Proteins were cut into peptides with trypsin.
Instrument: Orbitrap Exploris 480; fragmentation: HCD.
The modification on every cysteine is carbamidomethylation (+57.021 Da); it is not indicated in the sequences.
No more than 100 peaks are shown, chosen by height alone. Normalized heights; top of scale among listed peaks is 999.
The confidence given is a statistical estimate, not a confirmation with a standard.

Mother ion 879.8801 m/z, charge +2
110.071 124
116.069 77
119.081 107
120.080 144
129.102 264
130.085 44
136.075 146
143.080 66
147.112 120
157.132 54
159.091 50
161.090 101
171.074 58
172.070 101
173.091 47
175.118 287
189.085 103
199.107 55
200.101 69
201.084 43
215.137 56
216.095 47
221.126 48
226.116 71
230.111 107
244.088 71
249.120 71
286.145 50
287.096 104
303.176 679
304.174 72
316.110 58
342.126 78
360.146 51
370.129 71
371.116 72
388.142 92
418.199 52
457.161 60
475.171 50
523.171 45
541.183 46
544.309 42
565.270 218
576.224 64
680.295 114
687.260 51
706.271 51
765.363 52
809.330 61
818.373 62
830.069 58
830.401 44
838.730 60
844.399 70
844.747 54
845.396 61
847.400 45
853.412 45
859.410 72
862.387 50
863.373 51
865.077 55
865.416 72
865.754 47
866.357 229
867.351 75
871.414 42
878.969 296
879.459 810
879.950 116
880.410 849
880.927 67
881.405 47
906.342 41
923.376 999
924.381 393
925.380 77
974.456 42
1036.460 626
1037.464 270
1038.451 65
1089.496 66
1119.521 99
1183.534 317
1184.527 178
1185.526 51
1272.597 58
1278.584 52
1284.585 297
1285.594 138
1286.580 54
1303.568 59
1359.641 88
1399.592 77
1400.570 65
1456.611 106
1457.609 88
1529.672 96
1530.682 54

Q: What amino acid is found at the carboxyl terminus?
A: Arginine, i.e. R.

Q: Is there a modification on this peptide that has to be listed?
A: No reportable modification.

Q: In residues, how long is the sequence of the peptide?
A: The peptide is 16 residues long.

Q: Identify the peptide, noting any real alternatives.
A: STNGDTFLGGEDFDQR (99%)

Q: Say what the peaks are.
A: 923.38 y8; 303.18 y2; 1036.46 y9; 924.38 y8+i; 1183.53 y10; 1284.59 y11; 175.12 y1; 1037.46 y9+i; 866.36 y7; 565.27 y4; 1184.53 y10+i; 120.08 imm. F; 1285.59 y11+i; 680.30 y5; 1456.61 b14; 287.10 int NGD; 189.09 b2; 172.07 int NG; 161.09 a2; 388.14 int TNGD; 1457.61 b14+i; 1399.59 y12; 925.38 y8+2i; 249.12 int TF; 576.22 b6; 818.37 b8-H2O; 809.33 y6; 457.16 b5-H2O; 171.07 b2-H2O; 418.20 y3; 360.15 b4; 706.27 b7-NH3; 1185.53 y10+2i; 475.17 b5; 286.15 y2-NH3; 221.13 int TF-CO; 216.10 int TN; 906.34 y8-NH3